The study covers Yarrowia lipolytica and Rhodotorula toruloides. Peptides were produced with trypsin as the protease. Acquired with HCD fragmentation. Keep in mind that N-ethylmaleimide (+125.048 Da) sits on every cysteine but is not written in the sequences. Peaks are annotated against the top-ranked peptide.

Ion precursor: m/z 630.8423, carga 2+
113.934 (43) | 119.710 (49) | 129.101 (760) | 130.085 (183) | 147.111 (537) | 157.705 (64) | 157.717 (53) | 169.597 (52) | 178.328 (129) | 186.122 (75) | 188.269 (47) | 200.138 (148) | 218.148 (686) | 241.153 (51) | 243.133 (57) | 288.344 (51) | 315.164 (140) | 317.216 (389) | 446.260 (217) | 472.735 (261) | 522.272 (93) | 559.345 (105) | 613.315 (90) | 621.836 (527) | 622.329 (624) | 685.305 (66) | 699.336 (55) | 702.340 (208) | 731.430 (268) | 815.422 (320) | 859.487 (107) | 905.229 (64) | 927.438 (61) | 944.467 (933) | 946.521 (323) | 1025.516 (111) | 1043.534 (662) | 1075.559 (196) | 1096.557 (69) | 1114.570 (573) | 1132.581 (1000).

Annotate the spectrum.
y1 (147.111), y2 (218.148), y3 (317.216), y4 (446.260), y5 (559.345), y7 (731.430), y8 (859.487), y9 (946.521), y10 (1075.559), y11 (1132.581), b2 (186.122), b3 (315.164), b7 (702.340), b8 (815.422), b9 (944.467), b9²⁺ (472.735), b10 (1043.534), b10²⁺ (522.272), b11 (1114.570), y1-H2O (129.101), y1-NH3 (130.085), y2-H2O (200.138), b7-NH3 (685.305), b9-NH3 (927.438), b10-H2O (1025.516), b11-H2O (1096.557), parent-H2O²⁺ (621.836), parent-NH3²⁺ (622.329), int IE (243.133)

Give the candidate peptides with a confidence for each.
KGESQTAIEVAK, 0.99